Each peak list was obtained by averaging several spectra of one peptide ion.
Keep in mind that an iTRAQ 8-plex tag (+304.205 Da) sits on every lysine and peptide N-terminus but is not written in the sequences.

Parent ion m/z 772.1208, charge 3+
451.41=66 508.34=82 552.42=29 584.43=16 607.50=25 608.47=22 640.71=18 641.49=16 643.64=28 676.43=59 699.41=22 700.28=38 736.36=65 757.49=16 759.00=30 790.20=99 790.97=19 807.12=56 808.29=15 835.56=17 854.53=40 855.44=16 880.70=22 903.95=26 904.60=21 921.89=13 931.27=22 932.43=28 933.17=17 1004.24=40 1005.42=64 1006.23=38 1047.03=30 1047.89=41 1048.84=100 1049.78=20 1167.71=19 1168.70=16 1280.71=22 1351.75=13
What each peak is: 451.41 [y1 +K], 508.34 [y2 +G], 607.50 [y3 +V], 736.36 [y4 +E], 835.56 [y5 +V], 1167.71 [b8], 584.43 [b8(2+)], 1280.71 [b9 +I], 640.71 [b9(2+)], 1351.75 [b10 +A], 676.43 [b10(2+)], 790.20 [b12(2+) +QV], 854.53 [b13(2+) +E], 903.95 [b14(2+) +V], 932.43 [b15(2+) +G], 1168.70 [b8 isotope]
Leading candidate: LVSYATEVIAQVEVGK (0.99)
Monoisotopic mass: 2313.3405 Da
Residues the ladder does not order: L1-V8

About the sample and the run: The sample under study is from Arabidopsis thaliana. The method of fragmentation was CID. Expect fragment mass errors of up to 0.5 m/z.